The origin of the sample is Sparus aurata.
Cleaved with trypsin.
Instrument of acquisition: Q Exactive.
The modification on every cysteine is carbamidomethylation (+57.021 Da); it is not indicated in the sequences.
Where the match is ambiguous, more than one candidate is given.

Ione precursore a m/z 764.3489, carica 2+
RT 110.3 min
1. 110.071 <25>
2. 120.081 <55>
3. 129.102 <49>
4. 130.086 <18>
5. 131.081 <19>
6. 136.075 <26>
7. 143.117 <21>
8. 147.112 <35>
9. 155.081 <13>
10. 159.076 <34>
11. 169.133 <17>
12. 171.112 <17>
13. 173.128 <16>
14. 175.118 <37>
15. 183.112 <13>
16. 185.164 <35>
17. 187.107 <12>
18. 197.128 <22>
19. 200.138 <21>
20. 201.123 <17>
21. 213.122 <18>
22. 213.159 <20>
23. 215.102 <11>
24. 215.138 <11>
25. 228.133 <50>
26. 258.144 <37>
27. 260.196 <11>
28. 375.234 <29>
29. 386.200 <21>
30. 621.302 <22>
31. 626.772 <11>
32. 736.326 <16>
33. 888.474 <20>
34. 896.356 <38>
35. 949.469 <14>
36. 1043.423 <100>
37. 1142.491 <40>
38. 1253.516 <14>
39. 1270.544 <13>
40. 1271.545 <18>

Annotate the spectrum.
120.081: imm. F
131.081: a2
143.117: internal-AV-CO
159.076: b2
171.112: internal-AV
173.128: internal-SL-CO
175.118: y1
183.112: internal-SL-H2O
200.138: internal-VQ-CO
201.123: internal-SL
228.133: internal-VQ
258.144: b3
375.234: y3
386.200: b4
621.302: y5
626.772: y10-H2O 2+
736.326: y6
896.356: y7
1043.423: y8
1142.491: y9
1253.516: y10-NH3
1270.544: y10
1271.545: y10 M+1

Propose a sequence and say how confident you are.
SAVQVFCDMDSLR [high]

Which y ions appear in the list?
y1, y3, y5, y6, y7, y8, y9 and y10.